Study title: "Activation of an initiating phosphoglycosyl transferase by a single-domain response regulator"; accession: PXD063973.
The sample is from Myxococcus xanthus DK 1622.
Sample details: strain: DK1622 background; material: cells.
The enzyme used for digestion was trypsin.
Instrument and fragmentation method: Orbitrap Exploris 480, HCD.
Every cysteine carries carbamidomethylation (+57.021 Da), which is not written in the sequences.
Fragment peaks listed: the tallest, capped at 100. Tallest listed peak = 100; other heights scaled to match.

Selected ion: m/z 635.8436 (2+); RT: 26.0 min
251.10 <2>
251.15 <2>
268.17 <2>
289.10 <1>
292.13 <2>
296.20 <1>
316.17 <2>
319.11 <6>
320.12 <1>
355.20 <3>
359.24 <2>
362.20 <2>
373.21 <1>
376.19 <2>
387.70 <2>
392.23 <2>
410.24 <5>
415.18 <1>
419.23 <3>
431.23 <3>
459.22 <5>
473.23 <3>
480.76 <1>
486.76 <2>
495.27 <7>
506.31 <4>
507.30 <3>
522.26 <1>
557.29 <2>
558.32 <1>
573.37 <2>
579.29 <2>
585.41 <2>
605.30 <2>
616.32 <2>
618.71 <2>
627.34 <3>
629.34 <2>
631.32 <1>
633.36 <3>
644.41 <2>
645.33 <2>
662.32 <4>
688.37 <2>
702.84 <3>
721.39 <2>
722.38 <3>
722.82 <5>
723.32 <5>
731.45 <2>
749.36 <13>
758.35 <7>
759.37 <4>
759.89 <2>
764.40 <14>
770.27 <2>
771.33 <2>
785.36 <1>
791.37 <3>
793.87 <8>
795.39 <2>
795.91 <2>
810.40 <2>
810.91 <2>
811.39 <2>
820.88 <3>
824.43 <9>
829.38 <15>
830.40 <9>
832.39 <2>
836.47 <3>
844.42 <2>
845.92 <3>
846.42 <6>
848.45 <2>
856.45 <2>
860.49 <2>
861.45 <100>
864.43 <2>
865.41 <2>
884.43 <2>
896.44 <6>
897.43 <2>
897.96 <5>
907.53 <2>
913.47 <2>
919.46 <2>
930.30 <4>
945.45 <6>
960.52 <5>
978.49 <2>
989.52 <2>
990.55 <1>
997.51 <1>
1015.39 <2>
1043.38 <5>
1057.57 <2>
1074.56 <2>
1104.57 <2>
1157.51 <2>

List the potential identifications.
(pyro)-QGLKPEEFIAR
Assignment confidence: 0.98

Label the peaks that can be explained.
- internal KPE, 355.20
- y3, 359.24
- b4-H2O, 392.23
- b4, 410.24
- y7++, 431.23
- y8-NH3++, 486.76
- y8++, 495.27
- y4, 506.31
- b5, 507.30
- y6, 764.40
- y7-NH3, 844.42
- y7, 861.45

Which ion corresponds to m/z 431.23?
m/z 431.23 is due to y7++, that is, the last 7 residues (PEEFIAR), charge 2+.

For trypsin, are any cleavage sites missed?
There are none.